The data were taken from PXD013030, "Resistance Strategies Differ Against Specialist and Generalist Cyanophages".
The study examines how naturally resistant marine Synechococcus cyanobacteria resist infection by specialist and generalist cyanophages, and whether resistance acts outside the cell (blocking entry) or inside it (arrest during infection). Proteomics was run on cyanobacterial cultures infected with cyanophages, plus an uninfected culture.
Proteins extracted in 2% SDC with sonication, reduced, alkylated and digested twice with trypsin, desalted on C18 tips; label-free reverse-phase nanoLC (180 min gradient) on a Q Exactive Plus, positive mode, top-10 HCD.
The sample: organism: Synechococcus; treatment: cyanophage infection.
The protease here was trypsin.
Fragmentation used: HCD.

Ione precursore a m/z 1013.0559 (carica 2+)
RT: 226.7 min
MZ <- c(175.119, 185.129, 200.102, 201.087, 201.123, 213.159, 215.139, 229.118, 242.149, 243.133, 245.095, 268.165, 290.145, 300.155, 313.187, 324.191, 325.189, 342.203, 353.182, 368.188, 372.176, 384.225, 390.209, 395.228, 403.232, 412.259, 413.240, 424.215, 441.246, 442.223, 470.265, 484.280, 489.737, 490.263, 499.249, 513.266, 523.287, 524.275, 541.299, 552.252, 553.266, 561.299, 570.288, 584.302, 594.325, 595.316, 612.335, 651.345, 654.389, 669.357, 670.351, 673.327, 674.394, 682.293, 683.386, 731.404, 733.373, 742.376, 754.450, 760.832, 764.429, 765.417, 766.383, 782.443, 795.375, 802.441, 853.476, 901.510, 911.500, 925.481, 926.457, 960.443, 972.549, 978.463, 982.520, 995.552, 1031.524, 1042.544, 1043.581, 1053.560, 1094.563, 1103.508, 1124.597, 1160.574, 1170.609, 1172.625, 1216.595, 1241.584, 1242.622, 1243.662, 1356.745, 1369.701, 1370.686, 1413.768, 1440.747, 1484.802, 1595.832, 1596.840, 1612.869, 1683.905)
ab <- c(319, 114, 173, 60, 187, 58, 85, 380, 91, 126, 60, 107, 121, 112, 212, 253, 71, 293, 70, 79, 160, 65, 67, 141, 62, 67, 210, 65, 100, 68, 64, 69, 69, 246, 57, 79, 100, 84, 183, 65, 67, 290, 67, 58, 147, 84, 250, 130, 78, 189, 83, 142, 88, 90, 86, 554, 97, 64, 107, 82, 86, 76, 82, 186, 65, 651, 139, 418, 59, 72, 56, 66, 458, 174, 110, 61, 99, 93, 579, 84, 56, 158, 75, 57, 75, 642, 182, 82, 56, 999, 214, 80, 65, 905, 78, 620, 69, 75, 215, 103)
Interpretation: EVLAQAGLAEAAVAGLASIDR
Match probability: 99%
Also possible: none
Mods: none | Monoisotopic mass: 2024.0902 Da | Precursor mass error: +3.5 ppm | Explained intensity: 73%
Marked peaks:
y1 175.119
y2 290.145
y3 403.232
y4 490.263
y5 561.299
y7 731.404
y8 802.441
y9 901.510
y10 972.549
y11 1043.581
y12 1172.625
y13 1243.662
y14 1356.745
y15 1413.768
y16 1484.802
y17 1612.869
y18 1683.905
b2 229.118
b3 342.203
b4 413.240
b5 541.299
b6 612.335
b7 669.357
b8 782.443
b9 853.476
b10 982.520
b11 1053.560
b12 1124.597
y17-NH3 1595.832
b3-H2O 324.191
b4-H2O 395.228
b5-H2O 523.287
b5-NH3 524.275
b6-H2O 594.325
b7-H2O 651.345
b8-H2O 764.429
b8-NH3 765.417
a2 201.123
a8 754.450
internal-LA 185.129
internal-AQ 200.102
internal-AE 201.087
internal-VL 213.159
internal-AGL 242.149
internal-LAQ 313.187
internal-LAQA 384.225
y17-NH3 isotope 1596.840